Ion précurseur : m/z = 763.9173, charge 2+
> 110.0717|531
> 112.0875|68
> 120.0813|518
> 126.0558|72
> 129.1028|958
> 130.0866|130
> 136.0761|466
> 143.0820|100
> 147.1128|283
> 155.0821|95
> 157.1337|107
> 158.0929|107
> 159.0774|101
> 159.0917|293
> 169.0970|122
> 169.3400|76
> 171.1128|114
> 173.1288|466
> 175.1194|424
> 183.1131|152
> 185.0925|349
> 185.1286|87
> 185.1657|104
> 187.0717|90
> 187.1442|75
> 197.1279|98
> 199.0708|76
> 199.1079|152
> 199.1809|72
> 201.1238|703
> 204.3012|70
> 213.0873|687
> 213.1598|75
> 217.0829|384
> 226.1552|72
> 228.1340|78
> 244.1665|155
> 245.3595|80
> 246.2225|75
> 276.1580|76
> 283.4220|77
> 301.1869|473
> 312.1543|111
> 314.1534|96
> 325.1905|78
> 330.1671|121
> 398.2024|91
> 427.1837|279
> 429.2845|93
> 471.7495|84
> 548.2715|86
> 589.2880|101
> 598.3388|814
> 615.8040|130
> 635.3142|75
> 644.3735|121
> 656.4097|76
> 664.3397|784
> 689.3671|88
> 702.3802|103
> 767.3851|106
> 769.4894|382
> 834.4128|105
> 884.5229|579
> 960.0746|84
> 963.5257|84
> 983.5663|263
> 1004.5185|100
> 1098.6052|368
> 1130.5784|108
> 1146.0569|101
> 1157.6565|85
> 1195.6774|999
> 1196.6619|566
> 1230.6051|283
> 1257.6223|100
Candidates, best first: no reliable match

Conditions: This one is from Homo sapiens. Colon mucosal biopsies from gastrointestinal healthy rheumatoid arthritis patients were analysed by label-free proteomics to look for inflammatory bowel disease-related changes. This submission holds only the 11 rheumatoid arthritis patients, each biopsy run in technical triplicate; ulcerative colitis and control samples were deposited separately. Proteins were subjected to digestion with trypsin. Peptides were fragmented with HCD.